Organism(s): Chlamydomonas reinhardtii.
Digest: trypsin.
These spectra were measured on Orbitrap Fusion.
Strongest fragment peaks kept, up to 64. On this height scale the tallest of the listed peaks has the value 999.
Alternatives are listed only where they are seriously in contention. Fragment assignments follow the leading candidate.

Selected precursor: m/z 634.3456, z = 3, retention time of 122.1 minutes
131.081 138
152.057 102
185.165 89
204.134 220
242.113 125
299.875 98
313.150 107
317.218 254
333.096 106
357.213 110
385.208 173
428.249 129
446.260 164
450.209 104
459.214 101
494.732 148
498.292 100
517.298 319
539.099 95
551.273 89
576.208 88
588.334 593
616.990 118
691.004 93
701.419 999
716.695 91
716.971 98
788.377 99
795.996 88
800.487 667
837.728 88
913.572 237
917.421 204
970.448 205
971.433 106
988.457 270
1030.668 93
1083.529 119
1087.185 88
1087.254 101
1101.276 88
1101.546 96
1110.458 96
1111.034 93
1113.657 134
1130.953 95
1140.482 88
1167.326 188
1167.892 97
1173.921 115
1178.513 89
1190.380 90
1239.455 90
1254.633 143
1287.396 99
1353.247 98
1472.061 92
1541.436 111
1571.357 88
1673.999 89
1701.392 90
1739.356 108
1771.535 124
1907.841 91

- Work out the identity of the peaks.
  y2 at 204.134, y3 at 317.218, y4 at 446.260, y5 at 517.298, y6 at 588.334, y7 at 701.419, y8 at 800.487, y9 at 913.572, y11 at 1113.657, b8 at 788.377, b9 at 917.421, b10 at 988.457, b11 at 1101.546, y4-H2O at 428.249, b3-H2O at 242.113, b4-H2O at 313.150, b10-H2O at 970.448, b10-NH3 at 971.433, b11-H2O at 1083.529, a2 at 131.081, IAAE internal at 385.208

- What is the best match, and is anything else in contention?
  SATANTLEEALVIAAEIGK
Probability: 0.99

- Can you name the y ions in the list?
  y2, y3, y4, y5, y6, y7, y8, y9 and y11.

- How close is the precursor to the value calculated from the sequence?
  m/z (calc) = 634.3457; error = -0.2 ppm.